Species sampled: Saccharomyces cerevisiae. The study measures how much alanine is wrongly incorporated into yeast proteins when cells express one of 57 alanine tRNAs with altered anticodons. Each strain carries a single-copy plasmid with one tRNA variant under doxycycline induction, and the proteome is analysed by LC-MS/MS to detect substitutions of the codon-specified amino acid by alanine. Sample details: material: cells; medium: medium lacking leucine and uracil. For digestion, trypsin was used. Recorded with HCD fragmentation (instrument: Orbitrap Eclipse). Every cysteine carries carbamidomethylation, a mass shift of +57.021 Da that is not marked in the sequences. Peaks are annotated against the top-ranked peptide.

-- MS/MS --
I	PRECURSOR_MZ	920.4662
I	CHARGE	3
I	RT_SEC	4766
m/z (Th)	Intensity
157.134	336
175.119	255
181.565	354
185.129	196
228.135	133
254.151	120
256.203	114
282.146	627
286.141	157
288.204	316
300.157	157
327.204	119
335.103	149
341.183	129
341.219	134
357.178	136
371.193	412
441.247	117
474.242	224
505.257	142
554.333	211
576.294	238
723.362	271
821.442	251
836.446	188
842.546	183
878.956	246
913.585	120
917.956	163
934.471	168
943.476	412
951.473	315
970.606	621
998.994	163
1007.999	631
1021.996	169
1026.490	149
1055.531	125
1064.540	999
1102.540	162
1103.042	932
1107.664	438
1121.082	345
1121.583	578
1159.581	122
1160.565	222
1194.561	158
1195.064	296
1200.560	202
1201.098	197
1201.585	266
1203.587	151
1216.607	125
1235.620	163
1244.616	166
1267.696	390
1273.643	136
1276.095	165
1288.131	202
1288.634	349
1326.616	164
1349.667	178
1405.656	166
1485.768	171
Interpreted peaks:
| m/z | ion |
|---|---|
| 175.119 | y1 |
| 288.204 | y2 |
| 842.546 | y7 |
| 913.585 | y8 |
| 970.606 | y9 |
| 1107.664 | y10 |
| 554.333 | y10^2 |
| 1267.696 | y11 |
| 821.442 | y15^2 |
| 878.956 | y16^2 |
| 943.476 | y17^2 |
| 1007.999 | y18^2 |
| 1064.540 | y19^2 |
| 1121.082 | y20^2 |
| 1201.098 | y21^2 |
| 1244.616 | y22^2 |
| 1288.131 | y23^2 |
| 185.129 | b2 |
| 934.471 | y17-H2O^2 |
| 998.994 | y18-H2O^2 |
| 1055.531 | y19-H2O^2 |
| 254.151 | b3-H2O |
| 341.183 | b4-H2O |
| 157.134 | a2 |
| 335.103 | int SSC |
| 474.242 | int SCIL |
| 1121.583 | y20^2+i |
| 1288.634 | y23^2+i |
Potential peptides:
* ALSSCILEEDSSSLCHGASLLK(+42.01)AIR (confidence 99%)
PTMs: acetylation on K22
Elemental formula: C115H195N33O41S2
Mass error: +5.0 ppm
Matched intensity: 52%
Protein: ADP-ribosylation factor guanine nucleotide-exchange factor SEC7 (SEC7, P11075)
Location: 369-393
Precursor neutral mass: 2758.377 Da
Stretches of unproven order: A1-L2, S11-L14, S19-A23